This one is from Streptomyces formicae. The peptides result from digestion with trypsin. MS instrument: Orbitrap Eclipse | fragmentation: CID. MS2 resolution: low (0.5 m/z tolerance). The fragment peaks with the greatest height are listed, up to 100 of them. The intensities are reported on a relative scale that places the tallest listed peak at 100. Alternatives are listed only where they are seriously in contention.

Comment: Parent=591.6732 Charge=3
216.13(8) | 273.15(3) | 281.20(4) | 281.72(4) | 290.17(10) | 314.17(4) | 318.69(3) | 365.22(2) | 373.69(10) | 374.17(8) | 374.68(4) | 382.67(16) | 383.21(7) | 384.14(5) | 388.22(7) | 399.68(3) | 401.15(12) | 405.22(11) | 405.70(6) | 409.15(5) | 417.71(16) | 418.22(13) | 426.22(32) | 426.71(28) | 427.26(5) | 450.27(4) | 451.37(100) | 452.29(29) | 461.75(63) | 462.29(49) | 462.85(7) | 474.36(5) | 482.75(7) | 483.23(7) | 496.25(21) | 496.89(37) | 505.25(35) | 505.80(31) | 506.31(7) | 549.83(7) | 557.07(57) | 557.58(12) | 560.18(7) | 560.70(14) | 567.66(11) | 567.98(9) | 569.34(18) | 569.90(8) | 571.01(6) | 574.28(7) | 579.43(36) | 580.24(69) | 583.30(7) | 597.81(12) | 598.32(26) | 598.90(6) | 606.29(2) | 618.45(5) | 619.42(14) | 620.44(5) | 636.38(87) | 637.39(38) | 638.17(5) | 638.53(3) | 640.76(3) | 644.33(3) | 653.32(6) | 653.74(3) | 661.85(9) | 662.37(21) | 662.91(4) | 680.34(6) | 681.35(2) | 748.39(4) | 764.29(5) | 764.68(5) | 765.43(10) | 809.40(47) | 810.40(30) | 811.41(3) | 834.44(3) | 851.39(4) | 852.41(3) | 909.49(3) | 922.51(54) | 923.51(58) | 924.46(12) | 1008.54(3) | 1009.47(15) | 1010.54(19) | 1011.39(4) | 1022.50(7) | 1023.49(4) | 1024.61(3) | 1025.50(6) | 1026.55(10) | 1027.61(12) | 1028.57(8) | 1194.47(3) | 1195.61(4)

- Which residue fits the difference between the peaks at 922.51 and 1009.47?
  Here the gap is 86.96, a match for serine (S) with its residue mass of 87.03.

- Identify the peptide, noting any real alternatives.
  {"[TMTpro]-VEFEISQGQK[TMTpro]": 0.99}

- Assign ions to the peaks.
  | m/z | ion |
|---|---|
| 290.17 | y(2)^2+ |
| 382.67 | y(4)^2+ |
| 405.22 | b(4)^2+ |
| 417.71 | y(5)-NH3^2+ or y(5)-H2O^2+ |
| 426.22 | y(5)^2+ |
| 451.37 | y(1) |
| 452.29 | y(1) 13C |
| 461.75 | b(5)^2+ |
| 482.75 | y(6)^2+ |
| 496.25 | b(6)-H2O^2+ |
| 505.25 | b(6)^2+ or a(2) |
| 569.34 | b(7)^2+ |
| 579.43 | y(2) |
| 597.81 | b(8)^2+ |
| 619.42 | y(3)-NH3 |
| 620.44 | y(3)-NH3 13C |
| 636.38 | y(3) |
| 637.39 | y(3) 13C |
| 661.85 | b(9)^2+ |
| 680.34 | b(3) |
| 681.35 | b(3) 13C |
| 809.40 | b(4) |
| 810.40 | b(4) 13C |
| 851.39 | y(5) |
| 922.51 | b(5) |
| 1009.47 | b(6) |

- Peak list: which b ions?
  b3, b4, b5, b6, b7, b8 and b9.

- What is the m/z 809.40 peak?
  The ion b(4) accounts for m/z 809.40: the first 4 residues (VEFE), charge 1+.

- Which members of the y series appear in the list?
  y1, y2, y3, y4, y5 and y6.